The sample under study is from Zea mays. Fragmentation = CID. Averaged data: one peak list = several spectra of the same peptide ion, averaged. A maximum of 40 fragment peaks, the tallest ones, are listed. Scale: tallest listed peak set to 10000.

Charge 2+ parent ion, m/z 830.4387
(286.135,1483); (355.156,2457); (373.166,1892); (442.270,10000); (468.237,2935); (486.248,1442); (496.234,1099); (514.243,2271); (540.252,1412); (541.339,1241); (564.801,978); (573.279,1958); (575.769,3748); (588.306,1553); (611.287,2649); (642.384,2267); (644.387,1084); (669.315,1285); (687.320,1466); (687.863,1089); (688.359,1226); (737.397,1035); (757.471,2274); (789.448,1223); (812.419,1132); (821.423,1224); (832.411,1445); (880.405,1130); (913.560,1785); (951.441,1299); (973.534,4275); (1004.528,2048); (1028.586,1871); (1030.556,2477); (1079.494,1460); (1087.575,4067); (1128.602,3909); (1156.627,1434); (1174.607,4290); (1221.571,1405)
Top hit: DAVSLSGGPSFTVPLGR 99%
Modified residues: none; Formula: C73H118N20O24; Monoisotopic mass: 1658.8628 Da; Bond coverage: 11 of 16; Order not shown by the fragments: D1-A2, P9-S10, P14-R17
Fragment annotation: 442.270 is y4, 541.339 is y5, 642.384 is y6, 789.448 is y7, 973.534 is y9, 1030.556 is y10, 1087.575 is y11, 1174.607 is y12, 687.863 is y14^2, 737.397 is y15^2, 286.135 is b3, 373.166 is b4, 486.248 is b5, 573.279 is b6, 687.320 is b8, 355.156 is b4-H2O, 468.237 is b5-H2O, 669.315 is b8-H2O, 821.423 is precursor-H2O^2, 688.359 is y14^2 M+1